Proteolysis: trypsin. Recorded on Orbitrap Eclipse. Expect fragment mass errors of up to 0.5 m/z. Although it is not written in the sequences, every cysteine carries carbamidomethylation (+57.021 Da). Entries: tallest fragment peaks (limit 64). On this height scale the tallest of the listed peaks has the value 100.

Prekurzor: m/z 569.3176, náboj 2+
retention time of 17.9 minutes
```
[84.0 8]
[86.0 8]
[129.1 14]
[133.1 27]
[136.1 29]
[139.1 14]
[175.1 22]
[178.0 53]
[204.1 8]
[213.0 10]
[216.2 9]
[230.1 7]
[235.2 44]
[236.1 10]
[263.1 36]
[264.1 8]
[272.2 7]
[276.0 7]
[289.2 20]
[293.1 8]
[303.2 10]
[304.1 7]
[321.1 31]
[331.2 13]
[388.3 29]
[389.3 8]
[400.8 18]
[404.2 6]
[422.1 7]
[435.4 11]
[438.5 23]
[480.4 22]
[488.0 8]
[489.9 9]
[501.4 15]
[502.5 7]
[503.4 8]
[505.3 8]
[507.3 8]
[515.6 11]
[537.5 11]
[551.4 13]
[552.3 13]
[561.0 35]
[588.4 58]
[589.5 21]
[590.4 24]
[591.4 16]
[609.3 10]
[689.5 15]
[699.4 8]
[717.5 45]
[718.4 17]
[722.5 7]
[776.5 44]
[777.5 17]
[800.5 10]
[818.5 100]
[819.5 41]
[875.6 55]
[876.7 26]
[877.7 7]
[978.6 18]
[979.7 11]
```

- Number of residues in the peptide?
  Its length is 10 residues.

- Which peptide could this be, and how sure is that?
  1. YVVSVSAEKR: 99%

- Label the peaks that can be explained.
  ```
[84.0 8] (unknown)
[86.0 8] (unknown)
[129.1 14] (unknown)
[133.1 27] (unknown)
[136.1 29] (unknown)
[139.1 14] (unknown)
[175.1 22] (y1)
[178.0 53] (unknown)
[204.1 8] (unknown)
[213.0 10] (unknown)
[216.2 9] (unknown)
[230.1 7] (unknown)
[235.2 44] (a2)
[236.1 10] (unknown)
[263.1 36] (b2)
[264.1 8] (unknown)
[272.2 7] (unknown)
[276.0 7] (unknown)
[289.2 20] (unknown)
[293.1 8] (unknown)
[303.2 10] (y2)
[304.1 7] (unknown)
[321.1 31] (unknown)
[331.2 13] (unknown)
[388.3 29] (unknown)
[389.3 8] (unknown)
[400.8 18] (unknown)
[404.2 6] (unknown)
[422.1 7] (unknown)
[435.4 11] (unknown)
[438.5 23] (y8++)
[480.4 22] (unknown)
[488.0 8] (y9++)
[489.9 9] (unknown)
[501.4 15] (unknown)
[502.5 7] (unknown)
[503.4 8] (y4)
[505.3 8] (unknown)
[507.3 8] (unknown)
[515.6 11] (unknown)
[537.5 11] (unknown)
[551.4 13] (unknown)
[552.3 13] (unknown)
[561.0 35] (unknown)
[588.4 58] (unknown)
[589.5 21] (unknown)
[590.4 24] (y5)
[591.4 16] (unknown)
[609.3 10] (unknown)
[689.5 15] (y6)
[699.4 8] (unknown)
[717.5 45] (unknown)
[718.4 17] (unknown)
[722.5 7] (unknown)
[776.5 44] (y7)
[777.5 17] (y7 13C)
[800.5 10] (unknown)
[818.5 100] (unknown)
[819.5 41] (unknown)
[875.6 55] (y8)
[876.7 26] (y8 13C)
[877.7 7] (unknown)
[978.6 18] (unknown)
[979.7 11] (unknown)
```

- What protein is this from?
  Uncharacterized protein (TGME49_278720, S8G199), residues 256 to 265.